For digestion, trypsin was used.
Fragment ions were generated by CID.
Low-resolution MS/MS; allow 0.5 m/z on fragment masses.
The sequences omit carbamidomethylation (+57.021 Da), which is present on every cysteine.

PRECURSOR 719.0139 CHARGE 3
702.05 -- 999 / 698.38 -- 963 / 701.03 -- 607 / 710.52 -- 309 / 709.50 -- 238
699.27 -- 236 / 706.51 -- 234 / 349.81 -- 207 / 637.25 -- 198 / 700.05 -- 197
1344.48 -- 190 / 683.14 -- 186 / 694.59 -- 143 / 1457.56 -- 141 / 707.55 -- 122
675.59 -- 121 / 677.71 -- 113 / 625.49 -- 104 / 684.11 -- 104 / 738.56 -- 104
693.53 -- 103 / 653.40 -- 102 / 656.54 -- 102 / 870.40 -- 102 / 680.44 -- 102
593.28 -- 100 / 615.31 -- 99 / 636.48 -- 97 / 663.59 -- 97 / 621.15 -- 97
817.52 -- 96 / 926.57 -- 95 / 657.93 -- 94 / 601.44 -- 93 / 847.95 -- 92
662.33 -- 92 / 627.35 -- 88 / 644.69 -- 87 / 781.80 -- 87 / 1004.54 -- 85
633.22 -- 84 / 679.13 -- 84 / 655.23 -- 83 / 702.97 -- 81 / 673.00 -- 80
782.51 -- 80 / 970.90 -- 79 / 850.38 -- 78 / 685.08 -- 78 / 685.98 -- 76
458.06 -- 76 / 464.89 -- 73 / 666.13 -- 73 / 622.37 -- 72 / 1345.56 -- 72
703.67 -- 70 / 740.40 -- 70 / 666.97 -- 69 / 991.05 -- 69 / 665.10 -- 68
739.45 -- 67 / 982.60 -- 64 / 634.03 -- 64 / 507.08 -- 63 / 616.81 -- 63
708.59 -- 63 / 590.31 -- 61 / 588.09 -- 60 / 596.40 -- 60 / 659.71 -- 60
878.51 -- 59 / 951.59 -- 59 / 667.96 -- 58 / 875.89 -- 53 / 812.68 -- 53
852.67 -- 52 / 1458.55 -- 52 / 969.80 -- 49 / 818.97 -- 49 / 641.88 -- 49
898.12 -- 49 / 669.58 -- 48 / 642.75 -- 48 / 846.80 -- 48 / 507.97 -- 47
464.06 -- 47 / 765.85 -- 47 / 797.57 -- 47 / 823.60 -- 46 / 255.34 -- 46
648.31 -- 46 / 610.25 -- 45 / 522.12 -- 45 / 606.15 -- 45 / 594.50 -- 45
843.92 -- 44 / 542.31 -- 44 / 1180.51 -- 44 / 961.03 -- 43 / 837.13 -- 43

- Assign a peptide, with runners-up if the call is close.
  1. SESFAASGLDYTDIPNAQIR: secure

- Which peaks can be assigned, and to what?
  y6^2+ = 349.81, b5 = 522.12, b6 = 593.28, y5 = 601.44, b12^2+ = 615.31, y11^2+ = 653.40, b7-H2O = 662.33, b13^2+ = 673.00, b7 or y6-H2O = 680.44, y6 = 698.38, y6 isotope = 699.27, y12-H2O^2+ = 701.03, y13^2+ = 738.56, y14^2+ = 781.80, y15^2+ = 817.52, b9 = 850.38, b17^2+ = 870.40, y8 or y17^2+ = 926.57, b19^2+ = 991.05, b13 = 1344.48, b13 isotope = 1345.56, b14 = 1457.56, b14 isotope = 1458.55

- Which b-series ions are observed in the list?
  b5, b6, b9, b12, b13, b14, b17 and b19.

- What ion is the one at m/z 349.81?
  The peak at m/z 349.81 comes from y6^2+, that is, the last 6 residues (PNAQIR), charge 2+.